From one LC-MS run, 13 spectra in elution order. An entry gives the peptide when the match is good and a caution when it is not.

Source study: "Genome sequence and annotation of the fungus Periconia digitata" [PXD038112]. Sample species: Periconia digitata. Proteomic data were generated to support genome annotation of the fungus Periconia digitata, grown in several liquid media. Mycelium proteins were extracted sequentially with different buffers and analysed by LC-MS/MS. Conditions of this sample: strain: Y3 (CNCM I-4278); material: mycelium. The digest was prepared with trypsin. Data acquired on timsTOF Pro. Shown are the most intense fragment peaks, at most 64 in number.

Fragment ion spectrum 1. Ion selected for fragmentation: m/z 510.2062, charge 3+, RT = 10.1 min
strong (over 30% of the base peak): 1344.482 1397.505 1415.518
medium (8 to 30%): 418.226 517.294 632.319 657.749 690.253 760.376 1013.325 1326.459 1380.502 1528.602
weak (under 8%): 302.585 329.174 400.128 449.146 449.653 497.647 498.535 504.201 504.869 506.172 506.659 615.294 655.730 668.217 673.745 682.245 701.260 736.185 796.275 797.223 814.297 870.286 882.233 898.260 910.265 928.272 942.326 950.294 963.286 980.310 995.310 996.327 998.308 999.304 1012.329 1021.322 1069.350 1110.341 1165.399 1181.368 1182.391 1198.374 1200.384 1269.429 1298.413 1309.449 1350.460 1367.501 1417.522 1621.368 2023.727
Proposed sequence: IASGNGSEQDVAEAK plus an iron(III) ion in place of three protons (+52.911 Da), site not determined
Estimated confidence: high
Peak labels: 329.174 = b4, 418.226 = y4, 504.201 = precursor-H2O+++, 506.172 = y9-H2O++, 517.294 = y5, 615.294 = y6-NH3, 632.319 = y6, 760.376 = y7, 942.326 = y8, 1069.350 = y10-NH3, 1165.399 = b12-NH3, 1326.459 = y13-H2O, 1344.482 = y13, 1397.505 = y14-H2O, 1415.518 = y14, 1528.602 = precursor

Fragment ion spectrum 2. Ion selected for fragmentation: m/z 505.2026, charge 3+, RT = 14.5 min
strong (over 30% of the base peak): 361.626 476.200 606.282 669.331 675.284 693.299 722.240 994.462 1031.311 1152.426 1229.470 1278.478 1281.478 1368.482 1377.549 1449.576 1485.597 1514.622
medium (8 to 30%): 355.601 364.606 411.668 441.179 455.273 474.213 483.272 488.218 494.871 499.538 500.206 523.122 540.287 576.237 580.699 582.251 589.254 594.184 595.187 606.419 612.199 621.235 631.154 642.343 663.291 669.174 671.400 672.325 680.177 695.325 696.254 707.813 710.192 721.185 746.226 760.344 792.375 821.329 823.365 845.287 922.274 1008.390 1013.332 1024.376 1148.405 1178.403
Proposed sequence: HVVFGEVSDQESK and an iron(III) ion in place of three protons (+52.911 Da), position not fixed by the fragments
Estimated confidence: high
Peak labels: 361.626 = b6++, 455.273 = a4, 474.213 = y4-NH3, 483.272 = b4, 499.538 = precursor-NH3+++, 540.287 = b5, 580.699 = y10-H2O++, 589.254 = y5-NH3, 606.282 = y5, 675.284 = y6-H2O, 693.299 = y6, 722.240 = b6, 792.375 = y7, 821.329 = b7, 1013.332 = y9-H2O, 1178.403 = y10

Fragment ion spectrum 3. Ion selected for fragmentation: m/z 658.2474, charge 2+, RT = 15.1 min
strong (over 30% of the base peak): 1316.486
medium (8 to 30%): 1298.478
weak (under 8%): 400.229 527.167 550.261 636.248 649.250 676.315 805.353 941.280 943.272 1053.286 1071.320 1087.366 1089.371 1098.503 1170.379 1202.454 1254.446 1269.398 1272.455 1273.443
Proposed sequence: DITQEDADEVK with an iron(III) ion in place of three protons (+52.911 Da); the site is not settled
Estimated confidence: low
Peak labels: 649.250 = precursor-H2O++, 676.315 = y6, 941.280 = b8, 1053.286 = b9-NH3, 1087.366 = y9

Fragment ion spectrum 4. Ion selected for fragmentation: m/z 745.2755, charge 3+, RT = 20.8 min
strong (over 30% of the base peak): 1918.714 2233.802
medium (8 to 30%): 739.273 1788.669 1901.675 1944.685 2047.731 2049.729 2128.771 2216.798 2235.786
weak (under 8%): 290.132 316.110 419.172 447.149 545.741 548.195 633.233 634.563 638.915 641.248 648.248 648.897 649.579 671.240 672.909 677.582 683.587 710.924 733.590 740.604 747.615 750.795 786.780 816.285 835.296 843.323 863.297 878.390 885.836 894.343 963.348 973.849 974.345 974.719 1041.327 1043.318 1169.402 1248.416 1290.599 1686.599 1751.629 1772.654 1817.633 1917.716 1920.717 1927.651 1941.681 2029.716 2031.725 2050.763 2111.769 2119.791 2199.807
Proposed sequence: DAEMTDAETTKPDEVEEPSS, carrying an iron(III) ion in place of three protons (+52.911 Da) at an undetermined site
Estimated confidence: high
Peak labels: 290.132 = y3, 316.110 = b3, 419.172 = y4, 447.149 = b4, 548.195 = b5, 739.273 = precursor-H2O+++, 750.795 = y13++, 835.296 = b15-NH3++, 863.297 = b8, 885.836 = y16-NH3++, 894.343 = y16++, 1041.327 = y9, 1169.402 = y10, 1686.599 = b15, 1901.675 = y17-NH3, 1918.714 = y17, 1927.651 = b17-NH3, 1944.685 = b17, 2029.716 = y18-H2O, 2047.731 = y18, 2111.769 = b19-NH3, 2128.771 = b19, 2233.802 = precursor

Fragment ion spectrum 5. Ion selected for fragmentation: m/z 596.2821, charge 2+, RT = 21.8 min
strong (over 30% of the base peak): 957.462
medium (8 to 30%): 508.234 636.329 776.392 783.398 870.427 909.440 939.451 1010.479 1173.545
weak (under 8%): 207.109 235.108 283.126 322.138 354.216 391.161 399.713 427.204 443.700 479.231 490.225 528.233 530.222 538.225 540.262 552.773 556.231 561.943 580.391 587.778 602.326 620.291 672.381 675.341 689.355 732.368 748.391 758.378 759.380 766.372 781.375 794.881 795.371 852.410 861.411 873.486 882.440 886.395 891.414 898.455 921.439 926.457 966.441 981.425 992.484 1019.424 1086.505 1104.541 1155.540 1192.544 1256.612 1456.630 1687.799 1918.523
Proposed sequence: SFSSFKPQTY
Estimated confidence: very high
Peak labels: 207.109 = a2, 235.108 = b2, 283.126 = y2, 322.138 = b3, 391.161 = b4-H2O, 427.204 = y7-NH3++, 479.231 = y8++, 490.225 = y4-H2O, 508.234 = y4, 538.225 = b5-H2O, 552.773 = y9++, 556.231 = b5, 587.778 = precursor-NH3++, 636.329 = y5, 766.372 = y6-NH3, 781.375 = b7, 783.398 = y6, 852.410 = y7-H2O, 870.427 = y7, 891.414 = b8-H2O, 909.440 = b8, 939.451 = y8-H2O, 957.462 = y8, 992.484 = b9-H2O, 1010.479 = b9, 1086.505 = y9-H2O, 1104.541 = y9

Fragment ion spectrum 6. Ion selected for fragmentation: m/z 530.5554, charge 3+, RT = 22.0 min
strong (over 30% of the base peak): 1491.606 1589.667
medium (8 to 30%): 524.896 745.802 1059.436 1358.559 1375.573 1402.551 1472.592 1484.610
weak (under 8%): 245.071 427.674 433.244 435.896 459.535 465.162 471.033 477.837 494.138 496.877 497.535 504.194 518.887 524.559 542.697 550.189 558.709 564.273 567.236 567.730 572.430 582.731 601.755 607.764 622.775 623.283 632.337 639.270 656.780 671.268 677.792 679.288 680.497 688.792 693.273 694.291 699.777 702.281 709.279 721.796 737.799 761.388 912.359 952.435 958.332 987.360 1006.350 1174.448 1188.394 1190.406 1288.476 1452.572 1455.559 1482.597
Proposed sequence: VDELKPEYMEVGK + an iron(III) ion in place of three protons (+52.911 Da) (site open)
Estimated confidence: very low
Peak labels: 524.559 = precursor-H2O+++, 524.896 = precursor-NH3+++, 558.709 = y9-NH3++, 567.236 = y9++, 679.288 = y11-H2O++, 745.802 = y12++, 987.360 = y8-H2O, 1358.559 = y11-NH3, 1375.573 = y11, 1472.592 = y12-H2O, 1589.667 = precursor

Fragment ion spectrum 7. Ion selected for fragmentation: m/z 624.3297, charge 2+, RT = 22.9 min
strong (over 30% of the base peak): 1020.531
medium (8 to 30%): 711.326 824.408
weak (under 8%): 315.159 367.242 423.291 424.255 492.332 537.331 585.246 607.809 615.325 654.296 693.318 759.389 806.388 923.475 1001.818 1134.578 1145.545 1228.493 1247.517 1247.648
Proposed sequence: LNPVIGYDAASK
Estimated confidence: high
Peak labels: 424.255 = b4, 537.331 = b5, 615.325 = precursor-H2O++, 654.296 = y6, 693.318 = y7-H2O, 711.326 = y7, 806.388 = y8-H2O, 824.408 = y8, 923.475 = y9, 1020.531 = y10, 1134.578 = y11, 1247.648 = precursor

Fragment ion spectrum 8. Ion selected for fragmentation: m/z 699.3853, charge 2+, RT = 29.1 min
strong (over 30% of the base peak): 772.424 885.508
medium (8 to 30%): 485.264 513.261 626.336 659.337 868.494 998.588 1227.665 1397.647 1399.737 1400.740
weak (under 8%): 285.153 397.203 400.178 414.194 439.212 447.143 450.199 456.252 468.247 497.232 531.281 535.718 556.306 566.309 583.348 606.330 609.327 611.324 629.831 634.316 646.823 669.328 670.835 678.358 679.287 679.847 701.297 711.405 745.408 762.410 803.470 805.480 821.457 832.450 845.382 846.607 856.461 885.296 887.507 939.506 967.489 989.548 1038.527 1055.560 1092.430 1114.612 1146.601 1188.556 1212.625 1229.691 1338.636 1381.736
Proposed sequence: AVNDIIIQENLR
Estimated confidence: very high
Peak labels: 285.153 = b3, 400.178 = b4, 485.264 = a5, 513.261 = b5, 531.281 = y4, 626.336 = b6, 659.337 = y5, 772.424 = y6, 885.508 = y7, 998.588 = y8, 1227.665 = y10

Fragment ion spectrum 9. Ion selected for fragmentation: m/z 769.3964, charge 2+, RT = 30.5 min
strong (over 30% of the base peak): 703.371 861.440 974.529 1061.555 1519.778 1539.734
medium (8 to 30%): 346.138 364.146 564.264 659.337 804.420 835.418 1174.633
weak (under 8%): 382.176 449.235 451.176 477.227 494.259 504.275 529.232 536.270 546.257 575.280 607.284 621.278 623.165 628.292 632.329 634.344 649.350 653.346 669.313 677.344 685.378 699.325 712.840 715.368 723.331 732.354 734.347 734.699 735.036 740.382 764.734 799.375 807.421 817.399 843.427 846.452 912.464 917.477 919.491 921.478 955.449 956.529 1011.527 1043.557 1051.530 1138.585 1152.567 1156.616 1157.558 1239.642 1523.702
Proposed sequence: FSEISLGTPPQSFK
Estimated confidence: high
Peak labels: 346.138 = b3-H2O, 364.146 = b3, 449.235 = a4, 477.227 = b4, 536.270 = a5, 546.257 = b5-H2O, 564.264 = b5, 649.350 = a6, 659.337 = b6-H2O, 677.344 = b6, 703.371 = y6, 804.420 = y7, 807.421 = a8, 817.399 = b8-H2O, 835.418 = b8, 843.427 = y8-H2O, 861.440 = y8, 956.529 = y9-H2O, 974.529 = y9, 1011.527 = b10-H2O, 1043.557 = y10-H2O, 1061.555 = y10, 1156.616 = y11-H2O, 1157.558 = b11, 1174.633 = y11

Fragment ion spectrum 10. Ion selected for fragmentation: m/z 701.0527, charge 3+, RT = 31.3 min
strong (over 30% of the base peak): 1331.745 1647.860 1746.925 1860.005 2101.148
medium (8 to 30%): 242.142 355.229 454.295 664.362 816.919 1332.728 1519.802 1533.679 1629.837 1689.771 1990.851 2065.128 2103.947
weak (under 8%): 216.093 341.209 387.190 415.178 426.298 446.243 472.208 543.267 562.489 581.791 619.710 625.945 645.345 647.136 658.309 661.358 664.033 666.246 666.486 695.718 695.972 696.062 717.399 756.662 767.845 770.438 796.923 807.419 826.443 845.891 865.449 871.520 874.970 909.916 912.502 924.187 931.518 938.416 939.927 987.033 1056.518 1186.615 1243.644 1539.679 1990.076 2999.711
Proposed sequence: LQLVQSTPPHELLGNDLVK
Estimated confidence: low
Peak labels: 355.229 = b3, 454.295 = b4, 645.345 = y6, 770.438 = b7, 865.449 = y16-NH3++, 871.520 = y8, 1331.745 = y12, 1519.802 = y14, 1629.837 = y15-H2O, 1647.860 = y15, 1746.925 = y16, 1860.005 = y17, 2101.148 = precursor

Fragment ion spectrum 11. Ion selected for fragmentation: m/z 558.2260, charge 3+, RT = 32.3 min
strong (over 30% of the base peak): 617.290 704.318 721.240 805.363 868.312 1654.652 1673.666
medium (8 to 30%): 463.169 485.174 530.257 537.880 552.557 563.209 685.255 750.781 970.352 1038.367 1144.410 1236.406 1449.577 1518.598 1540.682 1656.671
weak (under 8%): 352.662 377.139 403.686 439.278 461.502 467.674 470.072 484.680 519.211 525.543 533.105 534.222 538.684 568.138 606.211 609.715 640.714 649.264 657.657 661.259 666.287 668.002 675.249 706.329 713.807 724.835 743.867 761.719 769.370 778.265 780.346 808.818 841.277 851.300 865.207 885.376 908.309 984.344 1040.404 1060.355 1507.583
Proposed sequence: GPAVLDDFTSSYGYK + an iron(III) ion in place of three protons (+52.911 Da) (site open)
Estimated confidence: high
Peak labels: 352.662 = y6++, 530.257 = y4, 552.557 = precursor-NH3+++, 606.211 = b6, 617.290 = y5, 704.318 = y6, 721.240 = b7, 805.363 = y7, 868.312 = b8, 1038.367 = b10-H2O, 1518.598 = y13

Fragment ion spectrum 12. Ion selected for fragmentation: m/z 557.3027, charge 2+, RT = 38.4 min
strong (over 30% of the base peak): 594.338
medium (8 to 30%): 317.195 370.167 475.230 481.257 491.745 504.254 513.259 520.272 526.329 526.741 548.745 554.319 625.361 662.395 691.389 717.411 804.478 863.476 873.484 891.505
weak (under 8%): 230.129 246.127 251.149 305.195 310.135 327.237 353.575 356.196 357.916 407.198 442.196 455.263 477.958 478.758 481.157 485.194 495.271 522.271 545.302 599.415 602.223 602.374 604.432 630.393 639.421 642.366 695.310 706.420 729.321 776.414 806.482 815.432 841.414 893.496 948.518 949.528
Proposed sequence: HIPFVPISGF
Estimated confidence: very high
Peak labels: 251.149 = b2, 310.135 = y3, 495.271 = b4, 520.272 = y5, 594.338 = b5, 691.389 = b6, 804.478 = b7, 863.476 = y8, 873.484 = b8-H2O, 891.505 = b8, 948.518 = b9

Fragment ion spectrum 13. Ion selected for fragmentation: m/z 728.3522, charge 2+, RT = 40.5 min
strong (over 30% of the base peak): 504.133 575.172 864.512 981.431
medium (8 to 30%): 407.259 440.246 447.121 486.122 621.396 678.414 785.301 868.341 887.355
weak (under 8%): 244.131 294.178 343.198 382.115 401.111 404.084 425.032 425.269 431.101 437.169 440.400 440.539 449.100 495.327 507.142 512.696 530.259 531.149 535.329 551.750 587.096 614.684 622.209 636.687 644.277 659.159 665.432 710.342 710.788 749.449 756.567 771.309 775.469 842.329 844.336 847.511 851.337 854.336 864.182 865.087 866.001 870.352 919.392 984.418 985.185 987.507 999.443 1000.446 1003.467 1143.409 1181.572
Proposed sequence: C[Carbamidomethyl]SDTGAPITIPVGPA
Estimated confidence: low
Peak labels: 244.131 = y3, 343.198 = y4, 440.246 = y5, 621.396 = PITIPV internal, 749.449 = y8-H2O, 864.512 = y9